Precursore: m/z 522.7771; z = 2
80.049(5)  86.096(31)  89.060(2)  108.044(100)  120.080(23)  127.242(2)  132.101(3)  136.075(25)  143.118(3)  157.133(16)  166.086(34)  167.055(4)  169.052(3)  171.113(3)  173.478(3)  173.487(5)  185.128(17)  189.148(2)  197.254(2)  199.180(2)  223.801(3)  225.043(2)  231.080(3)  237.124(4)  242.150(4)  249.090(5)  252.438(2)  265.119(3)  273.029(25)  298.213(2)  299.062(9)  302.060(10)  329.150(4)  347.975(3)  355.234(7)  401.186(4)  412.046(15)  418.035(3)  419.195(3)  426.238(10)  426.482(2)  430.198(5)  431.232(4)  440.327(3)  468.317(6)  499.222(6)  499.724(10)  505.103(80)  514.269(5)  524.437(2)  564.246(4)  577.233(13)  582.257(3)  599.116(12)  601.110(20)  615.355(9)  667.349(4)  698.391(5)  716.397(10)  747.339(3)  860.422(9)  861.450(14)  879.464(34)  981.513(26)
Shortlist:
- ALIGLM[+15.9949]TYF - 0.99
Modified residues: oxidation on M6
Theoretical neutral mass: 1043.5362 Da
Source protein: Pre-mRNA-processing-splicing factor 8 (PRPF8, Q6P2Q9)
Neutral mass: 1043.540 Da
Order not shown by the fragments: A1-L2
Ion assignments:
* 86.096 = Imm-L/I
* 120.080 = Imm-F
* 136.075 = Imm-Y
* 157.133 = a2
* 166.086 = y1
* 185.128 = b2
* 298.213 = b3
* 329.150 = y2
* 355.234 = b4
* 419.195 = GLM[+15.9949]T internal
* 430.198 = y3
* 431.232 = IGLM[+15.9949] internal
* 468.317 = b5
* 577.233 = y4
* 615.355 = b6
* 698.391 = b7-H2O
* 716.397 = b7
* 747.339 = y6
* 860.422 = y7
* 861.450 = b8-H2O
* 879.464 = b8

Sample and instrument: The sample was prepared from Homo sapiens. The sample: run type: fraction series; strain: SK-N-MC expressing HLA-A*02:01; material: cells; health: Ewing sarcoma; treatment: untreated; extract: HLA class I peptides (bb7.2 immunoprecipitation); fraction: 3. There was no protease digestion in this experiment. Mass spectrometer used: Orbitrap Fusion.